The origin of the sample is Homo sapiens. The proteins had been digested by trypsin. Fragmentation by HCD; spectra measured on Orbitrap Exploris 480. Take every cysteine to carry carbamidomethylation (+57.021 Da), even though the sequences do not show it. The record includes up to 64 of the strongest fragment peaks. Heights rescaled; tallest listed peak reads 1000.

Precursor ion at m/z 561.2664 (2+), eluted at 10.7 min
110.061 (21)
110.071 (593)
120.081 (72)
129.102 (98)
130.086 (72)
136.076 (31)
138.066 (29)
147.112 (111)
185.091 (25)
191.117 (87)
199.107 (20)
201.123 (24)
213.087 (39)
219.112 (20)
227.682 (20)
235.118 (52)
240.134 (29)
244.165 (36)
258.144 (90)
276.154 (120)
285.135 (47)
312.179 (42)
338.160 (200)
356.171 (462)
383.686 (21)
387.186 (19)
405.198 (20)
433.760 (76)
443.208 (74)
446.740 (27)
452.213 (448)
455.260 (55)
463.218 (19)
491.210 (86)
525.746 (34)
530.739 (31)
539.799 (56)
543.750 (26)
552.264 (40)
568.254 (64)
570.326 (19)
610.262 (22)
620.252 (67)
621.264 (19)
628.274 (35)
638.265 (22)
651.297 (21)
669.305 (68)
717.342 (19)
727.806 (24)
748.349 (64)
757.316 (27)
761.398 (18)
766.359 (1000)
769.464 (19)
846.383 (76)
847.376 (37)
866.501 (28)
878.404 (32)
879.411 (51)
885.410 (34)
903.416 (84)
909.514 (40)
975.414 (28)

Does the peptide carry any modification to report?
No modification to report.

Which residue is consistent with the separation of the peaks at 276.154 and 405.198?
Subtraction gives 129.044, which matches the residue mass of glutamate (E) (129.043).

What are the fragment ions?
- y1 +K, 147.11
- y2 +E, 276.15
- y3 +E, 405.20
- y4 +Y, 568.25
- y5 +T, 669.31
- y6 +P, 766.36
- y6++, 383.69
- y7 +H, 903.42
- y7++, 452.21
- y8++ +F, 525.75
- b2 +AF, 219.11
- b3 +H, 356.17
- b6 +PTY, 717.34
- b7 +E, 846.38
- b8 +E, 975.41
- y1-H2O, 129.10
- y1-NH3, 130.09
- y2-H2O, 258.14
- y3-H2O, 387.19
- y5-H2O, 651.30
- y6-H2O, 748.35
- y7-H2O, 885.41
- y7-H2O++, 443.21
- b3-H2O, 338.16
- a2, 191.12
- precursor-H2O++, 552.26
- int. PT, 199.11
- int. HP, 235.12
- int. FH, 285.14
- int. PTYE, 491.21
- int. PTYEE, 620.25
- Imm-H, 110.07
- Imm-F, 120.08
- Imm-Y, 136.08

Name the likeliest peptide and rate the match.
AFHPTYEEK
Assignment confidence: very high

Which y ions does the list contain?
y1, y2, y3, y4, y5, y6, y7 and y8.

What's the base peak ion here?
The peak at m/z 766.359 is assigned to y6, which represents the last 6 residues (PTYEEK), charge 1+.

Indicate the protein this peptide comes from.
Golgi resident protein GCP60 (ACBD3, Q9H3P7), residues 101 to 109.